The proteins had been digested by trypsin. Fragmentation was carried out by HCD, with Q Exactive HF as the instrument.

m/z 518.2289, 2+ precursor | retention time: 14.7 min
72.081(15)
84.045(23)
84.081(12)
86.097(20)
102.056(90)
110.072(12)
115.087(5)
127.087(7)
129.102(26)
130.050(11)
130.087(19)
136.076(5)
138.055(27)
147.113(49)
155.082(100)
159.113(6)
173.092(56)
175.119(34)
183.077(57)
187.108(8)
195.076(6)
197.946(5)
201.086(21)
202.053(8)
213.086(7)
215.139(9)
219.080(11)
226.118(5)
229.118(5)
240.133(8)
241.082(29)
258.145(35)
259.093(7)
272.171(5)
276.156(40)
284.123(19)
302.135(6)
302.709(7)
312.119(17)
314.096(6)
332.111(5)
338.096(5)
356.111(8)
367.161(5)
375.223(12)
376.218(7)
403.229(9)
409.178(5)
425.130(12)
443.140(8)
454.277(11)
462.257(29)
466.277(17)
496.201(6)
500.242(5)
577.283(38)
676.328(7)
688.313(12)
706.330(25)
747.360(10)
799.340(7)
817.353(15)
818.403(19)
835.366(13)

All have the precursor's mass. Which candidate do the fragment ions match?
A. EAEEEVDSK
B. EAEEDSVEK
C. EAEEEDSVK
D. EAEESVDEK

Pick B, EAEEDSVEK. Ion matches (b and y): 5 for A, 8 for B, 5 for C and 6 for D.

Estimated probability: 99%
Fragment matches:
y(1) 147.113
y(2) 276.156
y(3) 375.223
y(4) 462.257
y(5) 577.283
y(6) 706.330
y(7) 835.366
b(2) 201.086
y(1)-H2O 129.102
y(1)-NH3 130.087
y(2)-H2O 258.145
y(6)-H2O 688.313
y(7)-H2O 817.353
y(7)-H2O^2 409.178
b(2)-H2O 183.077
b(3)-H2O 312.119
a(1) 102.056
a(2) 173.092
a(3) 302.135
internal SV-CO 159.113
internal SV 187.108
internal VE 229.118
internal EE-H2O 241.082
internal EE 259.093
internal EDS-H2O 314.096
internal EDS 332.111
V immonium 72.081
E-H2O immonium 84.045
K-NH3 immonium 84.081